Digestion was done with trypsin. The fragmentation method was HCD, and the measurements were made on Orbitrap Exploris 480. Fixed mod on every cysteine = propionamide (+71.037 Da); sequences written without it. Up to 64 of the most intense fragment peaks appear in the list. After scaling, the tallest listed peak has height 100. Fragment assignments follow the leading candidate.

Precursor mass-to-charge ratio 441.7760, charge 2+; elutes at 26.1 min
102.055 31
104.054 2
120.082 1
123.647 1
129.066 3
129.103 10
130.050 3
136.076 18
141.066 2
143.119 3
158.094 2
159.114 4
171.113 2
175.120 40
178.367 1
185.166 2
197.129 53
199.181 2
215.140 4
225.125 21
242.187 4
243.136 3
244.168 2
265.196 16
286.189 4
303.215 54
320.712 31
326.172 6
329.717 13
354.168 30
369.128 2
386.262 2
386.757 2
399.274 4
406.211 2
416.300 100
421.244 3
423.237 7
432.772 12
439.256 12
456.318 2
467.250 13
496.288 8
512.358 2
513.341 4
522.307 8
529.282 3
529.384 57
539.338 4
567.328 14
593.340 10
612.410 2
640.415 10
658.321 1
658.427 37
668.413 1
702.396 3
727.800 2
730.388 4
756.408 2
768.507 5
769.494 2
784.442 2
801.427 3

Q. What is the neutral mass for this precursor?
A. 881.537 Da. Working: subtract the proton mass 1.00728 from the m/z, then multiply by 2.

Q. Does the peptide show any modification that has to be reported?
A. Yes. What should be reported: cyclisation to pyroglutamate on the N-terminus.

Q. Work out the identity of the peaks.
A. y1 +R = 175.120, y2 +K = 303.215, y3 +I = 416.300, y4 +I = 529.384, y4 2+ = 265.196, y5 +E = 658.427, y5 2+ = 329.717, y6 2+ +L = 386.262, b2 +(-17.03)-QL = 225.125, b3 +E = 354.168, b4 +I = 467.250, y1-NH3 = 158.094, y2-NH3 = 286.189, y3-NH3 = 399.274, y4-NH3 = 512.358, y5-H2O = 640.415, y5-H2O 2+ = 320.712, a2 = 197.129, a3 = 326.172, a4 = 439.256, p-H2O 2+ = 432.772, internal LE-CO = 215.140, internal IK = 242.187, internal LE = 243.136, imm. E = 102.055

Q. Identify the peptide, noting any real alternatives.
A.
1) (-17.03)-QLEIIKR (prob. 99%)

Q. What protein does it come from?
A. Tyrosine--tRNA ligase (tyrS, A0A1M6F513, Desulfofundulus thermosubterraneus), residues 7 to 13.